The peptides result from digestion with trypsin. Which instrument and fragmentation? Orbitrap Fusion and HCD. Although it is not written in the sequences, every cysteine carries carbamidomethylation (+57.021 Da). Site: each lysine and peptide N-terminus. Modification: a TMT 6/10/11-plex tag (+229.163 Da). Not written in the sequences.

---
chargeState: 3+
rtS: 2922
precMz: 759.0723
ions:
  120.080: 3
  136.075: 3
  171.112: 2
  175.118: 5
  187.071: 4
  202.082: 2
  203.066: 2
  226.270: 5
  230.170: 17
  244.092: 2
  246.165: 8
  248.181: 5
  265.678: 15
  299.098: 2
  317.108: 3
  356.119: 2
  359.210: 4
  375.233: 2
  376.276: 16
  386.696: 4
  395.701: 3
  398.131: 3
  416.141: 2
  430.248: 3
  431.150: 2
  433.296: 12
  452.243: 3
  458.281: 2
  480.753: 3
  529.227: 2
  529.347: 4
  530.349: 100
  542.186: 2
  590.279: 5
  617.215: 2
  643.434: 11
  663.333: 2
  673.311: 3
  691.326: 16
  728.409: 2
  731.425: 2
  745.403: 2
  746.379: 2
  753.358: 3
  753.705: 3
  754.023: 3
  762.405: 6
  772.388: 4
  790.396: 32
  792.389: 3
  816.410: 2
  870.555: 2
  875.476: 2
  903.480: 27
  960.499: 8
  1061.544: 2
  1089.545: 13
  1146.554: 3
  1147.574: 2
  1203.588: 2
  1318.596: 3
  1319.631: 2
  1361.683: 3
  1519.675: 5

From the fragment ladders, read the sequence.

At charge 3+, a precursor m/z of 759.0723 gives a neutral mass of 2274.195 Da.

Stepping through the y ions from the C-terminus, beginning from water plus a proton (19.018):
y1 376.276: +357.258 = K(+229.16)
y2 433.296: +57.020 = G
y3 530.349: +97.053 = P
y4 643.434: +113.085 = L/I
y? 870.555: +227.121 = a gap that may be A + R, or L/I + N, or Q + V (this step gives no order)
Beyond the last y ion, up to the whole peptide (MH+): 1404.65 = a gap of unknown composition

b series, reading in from the N-terminus, initial value a proton (1.007):
b1 359.210: +358.203 = E with the terminal +229.16
b2 430.248: +71.038 = A
b3 590.279: +160.031 = C(+57.02)
b4 691.326: +101.047 = T
b5 790.396: +99.070 = V
b6 903.480: +113.084 = L/I
b7 960.499: +57.019 = G
b8 1089.545: +129.046 = E
b9 1146.554: +57.009 = G
b10 1203.588: +57.034 = G
b11 1318.596: +115.008 = D
b? 1519.675: +201.079 = a gap that may be N + S (this step gives no order)

The complement of y 870.555 lies 87.06 from b 1318.596: S
The complement of y 870.555 lies 114.02 from b 1519.675: a gap of unknown composition
The complement of y 643.434 lies 113.10 from b 1519.675: L/I

Reading, N- to C-terminus: EACTVLGEGGDS[114.02]LLPGK (unresolved stretches are given as masses). L = Leu or Ile.

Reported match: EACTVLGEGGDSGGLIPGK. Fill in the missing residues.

114.02: GG, 114.043 by calculation
The peptide's calculated mass is 2274.193 Da.

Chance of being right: 0.99
Peak labels: y3 (530.35), b5 (790.40), b6 (903.48), tag ion (230.17), b4 (691.33), y1 (376.28), y3(2+) (265.68), b8 (1089.55), y2 (433.30), y4 (643.43), b7 (960.50), a5 (762.41), b14 (1519.68), b3 (590.28), int GE (187.07), b5-H2O (772.39), b1 (359.21), int GGDS (317.11), b4-H2O (673.31), b11 (1318.60), b9 (1146.55), b2 (430.25), a4 (663.33), b10 (1203.59), int SGG (202.08), a8 (1061.54), int GEG (244.09), y7 (870.56), int LG (171.11), int DS (203.07)